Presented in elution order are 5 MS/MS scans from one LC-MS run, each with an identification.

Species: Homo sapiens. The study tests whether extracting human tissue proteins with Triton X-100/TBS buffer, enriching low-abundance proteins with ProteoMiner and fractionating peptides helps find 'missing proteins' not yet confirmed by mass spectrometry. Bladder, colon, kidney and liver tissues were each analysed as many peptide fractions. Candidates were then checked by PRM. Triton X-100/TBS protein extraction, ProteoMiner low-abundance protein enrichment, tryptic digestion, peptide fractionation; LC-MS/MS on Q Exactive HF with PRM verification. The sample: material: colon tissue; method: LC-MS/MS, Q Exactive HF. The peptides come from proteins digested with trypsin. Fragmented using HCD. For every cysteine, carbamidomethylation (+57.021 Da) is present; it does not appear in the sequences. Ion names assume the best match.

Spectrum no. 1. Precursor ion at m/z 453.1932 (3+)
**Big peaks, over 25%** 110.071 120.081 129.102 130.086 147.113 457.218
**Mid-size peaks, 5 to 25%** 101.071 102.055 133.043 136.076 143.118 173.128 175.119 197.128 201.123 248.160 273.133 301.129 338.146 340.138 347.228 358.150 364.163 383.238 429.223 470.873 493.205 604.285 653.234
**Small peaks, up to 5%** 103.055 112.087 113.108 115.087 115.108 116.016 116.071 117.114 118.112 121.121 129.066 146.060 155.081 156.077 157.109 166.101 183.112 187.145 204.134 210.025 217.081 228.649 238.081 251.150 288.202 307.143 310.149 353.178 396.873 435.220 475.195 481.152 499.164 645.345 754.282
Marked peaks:
immonium E	102.06
immonium H	110.07
immonium F	120.08
y(1)-H2O	129.10
y(1)-NH3	130.09
immonium C(cam)	133.04
immonium Y	136.08
y(1)	147.11
a(2)	273.13
b(2)	301.13
y(2)	307.14
b(3)-H2O	340.14
b(3)	358.15
y(3)	364.16
a(4)	429.22
b(4)	457.22
y(4)-H2O	475.20
y(4)	493.21
b(5)	604.29
y(5)	653.23
y(6)	754.28
Interpretation: HYGVFTCEGCK (confidence 99%)
Chemical formula: C58H84N16O18S2
Precursor error: -1.0 ppm
Intensity explained: 65%
Bonds covered: 9 of 10

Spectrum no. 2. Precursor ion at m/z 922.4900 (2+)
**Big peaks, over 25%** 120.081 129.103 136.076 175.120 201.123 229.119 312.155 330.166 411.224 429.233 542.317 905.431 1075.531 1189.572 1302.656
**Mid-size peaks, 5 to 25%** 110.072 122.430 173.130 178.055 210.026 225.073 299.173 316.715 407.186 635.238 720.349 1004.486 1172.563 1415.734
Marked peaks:
y(1)	175.12
a(2)	201.12
b(2)	229.12
internal-LNA	299.17
b(3)-H2O	312.16
b(3)	330.17
b(4)-H2O	411.22
b(4)	429.23
b(5)	542.32
y(5)	720.35
y(7)	905.43
y(8)	1004.49
y(9)	1075.53
y(10)-NH3	1172.56
y(10)	1189.57
y(11)	1302.66
y(12)	1415.73
Interpretation: DITVILNAVNAECQKR (confidence 99%)
Chemical formula: C77H134N24O26S
Precursor error: +1.8 ppm
Intensity explained: 79%
Bonds covered: 10 of 15

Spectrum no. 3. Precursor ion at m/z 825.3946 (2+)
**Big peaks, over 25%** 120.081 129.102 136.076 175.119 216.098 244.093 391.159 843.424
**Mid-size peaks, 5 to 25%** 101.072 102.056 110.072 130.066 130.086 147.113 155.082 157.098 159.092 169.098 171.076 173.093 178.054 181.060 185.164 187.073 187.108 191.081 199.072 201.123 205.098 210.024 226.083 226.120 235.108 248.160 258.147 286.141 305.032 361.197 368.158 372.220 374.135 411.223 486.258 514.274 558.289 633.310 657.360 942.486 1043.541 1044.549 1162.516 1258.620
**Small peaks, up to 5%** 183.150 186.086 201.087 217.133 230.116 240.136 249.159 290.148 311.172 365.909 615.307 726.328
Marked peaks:
immonium Q	101.07
immonium E	102.06
immonium F	120.08
y(1)-H2O	129.10
y(1)-NH3	130.09
immonium Y	136.08
y(1)	147.11
internal-VG	157.10
internal-GE	187.07
internal-TV	201.12
a(2)	216.10
b(2)-H2O	226.08
internal-QT	230.12
internal-FS	235.11
b(2)	244.09
y(2)	248.16
internal-VGE	286.14
b(3)-NH3	374.14
b(3)	391.16
y(3)	411.22
y(4)	558.29
y(5)	657.36
y(7)	843.42
y(8)	942.49
y(9)	1043.54
y(9) M+1	1044.55
y(11)	1258.62
Interpretation: NEFSQTVGEVFYTK selected as M+1 (confidence 90%)
Chemical formula: C75H109N17O25
Intensity explained: 67%
Bonds covered: 10 of 13

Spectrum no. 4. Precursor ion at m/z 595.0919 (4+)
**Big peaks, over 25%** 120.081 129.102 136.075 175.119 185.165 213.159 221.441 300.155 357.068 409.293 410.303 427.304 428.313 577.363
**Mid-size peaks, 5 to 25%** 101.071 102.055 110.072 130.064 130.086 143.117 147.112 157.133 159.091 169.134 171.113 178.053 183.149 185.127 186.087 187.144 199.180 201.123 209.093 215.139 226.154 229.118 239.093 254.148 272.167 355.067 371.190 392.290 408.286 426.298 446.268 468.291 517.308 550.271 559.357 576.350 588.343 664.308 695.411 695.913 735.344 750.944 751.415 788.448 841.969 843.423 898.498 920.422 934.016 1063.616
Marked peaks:
immonium E	102.06
immonium F	120.08
immonium Y	136.08
y(1)	175.12
a(2)	185.17
b(2)	213.16
internal-LAD	300.16
internal-ADLA	371.19
y(4)	446.27
y(5)	517.31
y(6)	588.34
y(13)++	695.41
y(13)++ M+1	695.91
y(14)-NH3++	751.42
y(8)	788.45
y(10)	1063.62
Interpretation: VLADLAIYEPKTFKSLAALASR (confidence 90%)
Chemical formula: C110H181N27O31
Precursor error: -1.3 ppm
Intensity explained: 34%
Bonds covered: 8 of 21

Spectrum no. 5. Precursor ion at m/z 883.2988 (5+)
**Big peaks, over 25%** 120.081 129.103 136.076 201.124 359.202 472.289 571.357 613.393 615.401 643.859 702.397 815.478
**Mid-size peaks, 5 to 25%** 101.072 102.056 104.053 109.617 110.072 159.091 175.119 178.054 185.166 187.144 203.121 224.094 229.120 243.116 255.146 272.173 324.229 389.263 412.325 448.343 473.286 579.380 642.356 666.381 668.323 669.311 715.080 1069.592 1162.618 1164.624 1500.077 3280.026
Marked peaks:
immonium Q	101.07
immonium E	102.06
immonium M	104.05
immonium F	120.08
immonium Y	136.08
y(1)	175.12
a(2)	201.12
b(2)	229.12
y(2)-NH3	255.15
y(2)	272.17
internal-PLL	324.23
y(3)	359.20
y(4)	472.29
y(5)	571.36
internal-PLLLND	666.38
y(6)	702.40
y(7)	815.48
b(18)++	1069.59
Interpretation: DIITKVANVELYYRAIQFYLEFKPLLLNDLLMVLSPR selected as M+1 (confidence 90%)
Chemical formula: C209H332N48O54S
Intensity explained: 62%
Bonds covered: 9 of 36